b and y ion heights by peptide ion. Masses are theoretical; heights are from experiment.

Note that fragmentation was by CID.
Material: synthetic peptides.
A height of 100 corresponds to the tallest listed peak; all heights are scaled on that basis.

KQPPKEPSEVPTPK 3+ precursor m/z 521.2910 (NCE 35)
(854.462 : 10) y8
(757.409 : 3) y7
(717.385 : 16) y13^2
(708.404 : 55) b6
(670.377 : 3) y6
(659.854 : 5) b12^2
(653.356 : 100) y12^2
(604.830 : 5) y11^2
(579.361 : 5) b5
(560.803 : 3) b10^2
(556.303 : 1) y10^2
(541.334 : 4) y5
(511.269 : 2) b9^2
(492.256 : 1) y9^2
(442.266 : 6) y4
(427.735 : 30) y8^2
(354.706 : 6) b6^2
(257.161 : 5) b2
(244.166 : 3) y2
(226.137 : 2) b4^2
(221.637 : 5) y4^2

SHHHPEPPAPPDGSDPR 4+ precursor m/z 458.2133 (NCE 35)
(743.332 : 7) y7
(725.311 : 5) b6
(650.297 : 3) b12^2
(646.279 : 3) y6
(592.783 : 1) b11^2
(544.257 : 9) b10^2
(531.252 : 3) y5
(520.227 : 14) b15^3
(495.731 : 100) b9^2
(481.885 : 1) b14^3
(433.867 : 3) b12^3
(420.696 : 16) y8^2
(411.686 : 7) b7^2
(395.525 : 3) b11^3
(387.199 : 2) y3
(372.170 : 1) y7^2
(363.159 : 10) b6^2
(272.172 : 21) y2
(266.130 : 1) y5^2

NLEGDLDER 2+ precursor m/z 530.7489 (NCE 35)
(833.364 : 100) y7
(757.336 : 7) b7
(704.321 : 61) y6
(647.299 : 5) y5
(642.309 : 3) b6
(473.727 : 7) y8^2
(419.188 : 11) y3
(417.185 : 1) y7^2
(414.198 : 2) b4
(357.177 : 20) b3
(304.162 : 11) y2
(228.134 : 33) b2
(175.119 : 1) y1

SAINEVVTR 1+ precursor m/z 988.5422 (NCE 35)
(901.510 : 7) y8
(830.473 : 17) y7
(814.430 : 12) b8
(717.389 : 15) y6
(713.383 : 16) b7
(614.314 : 27) b6
(603.346 : 12) y5
(515.246 : 29) b5
(474.303 : 100) y4
(386.203 : 3) b4
(375.235 : 5) y3